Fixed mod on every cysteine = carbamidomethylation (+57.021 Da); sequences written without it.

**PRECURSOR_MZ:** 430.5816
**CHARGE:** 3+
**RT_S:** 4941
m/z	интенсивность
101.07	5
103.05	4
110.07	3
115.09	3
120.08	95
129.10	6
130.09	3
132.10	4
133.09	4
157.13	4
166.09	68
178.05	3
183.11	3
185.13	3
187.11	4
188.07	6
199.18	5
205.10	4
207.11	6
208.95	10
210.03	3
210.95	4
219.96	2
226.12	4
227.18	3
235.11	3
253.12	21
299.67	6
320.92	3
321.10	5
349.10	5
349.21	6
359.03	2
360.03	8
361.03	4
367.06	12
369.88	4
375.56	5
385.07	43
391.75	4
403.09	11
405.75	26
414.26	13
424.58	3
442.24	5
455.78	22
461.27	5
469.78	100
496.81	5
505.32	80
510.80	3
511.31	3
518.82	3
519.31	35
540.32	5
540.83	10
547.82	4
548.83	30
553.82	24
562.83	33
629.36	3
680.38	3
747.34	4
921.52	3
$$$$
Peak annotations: 166.09 is y1; 253.12 is y2; 442.24 is b4; 299.67 is b5(2+); 349.21 is b6(2+); 405.75 is b7(2+); 469.78 is b8(2+); 519.31 is b9(2+); 562.83 is b10(2+); 235.11 is y2-18; 680.38 is b6-17; 921.52 is b8-17; 461.27 is b8-17(2+); 510.80 is b9-17(2+); 553.82 is b10-18(2+); 424.58 is p-18(3+); 187.11 is internal VS; 101.07 is Q immonium; 120.08 is F immonium
Proposed sequence: RLGDRVLQVSF
Confidence: firm, 99%
Elemental formula: C57H96N18O16
Theoretical neutral mass: 1288.7252 Da
Precursor mass error: -1.7 ppm
Matched intensity: 54%
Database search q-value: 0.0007
Neutral mass: 1288.723 Da

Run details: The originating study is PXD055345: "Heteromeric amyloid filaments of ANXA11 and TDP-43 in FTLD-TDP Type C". Sample origin: Homo sapiens. Conditions of this sample: material: prefrontal cortex, sarkosyl-insoluble filament extract; clinical group: FTLD-TDP type C; extract: sarkosyl-insoluble, chymotrypsin digest; fraction: 1. Protease for the digest: chymotrypsin. Note that the data were acquired on Q Exactive Plus with HCD fragmentation.